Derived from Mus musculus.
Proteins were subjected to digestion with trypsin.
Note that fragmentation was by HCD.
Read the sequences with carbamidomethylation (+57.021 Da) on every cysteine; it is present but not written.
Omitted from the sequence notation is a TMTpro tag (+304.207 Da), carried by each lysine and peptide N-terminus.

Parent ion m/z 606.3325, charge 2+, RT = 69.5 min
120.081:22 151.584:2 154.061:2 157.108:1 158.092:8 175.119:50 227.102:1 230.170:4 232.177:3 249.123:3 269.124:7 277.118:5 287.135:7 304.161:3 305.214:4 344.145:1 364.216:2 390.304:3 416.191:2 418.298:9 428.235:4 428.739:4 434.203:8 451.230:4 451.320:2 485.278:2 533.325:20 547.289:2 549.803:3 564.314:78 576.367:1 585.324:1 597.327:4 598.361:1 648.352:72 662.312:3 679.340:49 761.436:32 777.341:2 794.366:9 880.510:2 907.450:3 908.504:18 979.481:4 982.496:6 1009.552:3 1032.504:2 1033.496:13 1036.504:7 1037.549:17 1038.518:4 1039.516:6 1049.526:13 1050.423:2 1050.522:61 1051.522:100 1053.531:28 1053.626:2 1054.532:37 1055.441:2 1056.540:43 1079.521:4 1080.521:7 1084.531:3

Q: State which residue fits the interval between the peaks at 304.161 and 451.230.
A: The spacing comes out at 147.069. That corresponds to phenylalanine (F), residue mass 147.068.

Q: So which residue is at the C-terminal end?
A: R = arginine.

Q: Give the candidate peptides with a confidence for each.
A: IDDIFER
Match confidence: highly likely, 95%

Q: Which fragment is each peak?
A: 120.081 -> imm. F; 157.108 -> y1-H2O; 158.092 -> y1-NH3; 175.119 -> y1; 249.123 -> int(FE-CO); 277.118 -> int(FE); 287.135 -> y2-NH3; 304.161 -> y2; 305.214 -> cleaved tag; 344.145 -> int(DDI); 390.304 -> a1; 418.298 -> b1; 434.203 -> y3-NH3; 451.230 -> y3; 533.325 -> b2; 547.289 -> y4-NH3; 564.314 -> y4; 597.327 -> precursor-H2O^2+; 648.352 -> b3; 662.312 -> y5-NH3; 679.340 -> y5; 761.436 -> b4; 777.341 -> y6-NH3; 794.366 -> y6; 880.510 -> a5; 908.504 -> b5; 1009.552 -> a6; 1037.549 -> b6

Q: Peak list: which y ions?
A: y1, y2, y3, y4, y5 and y6.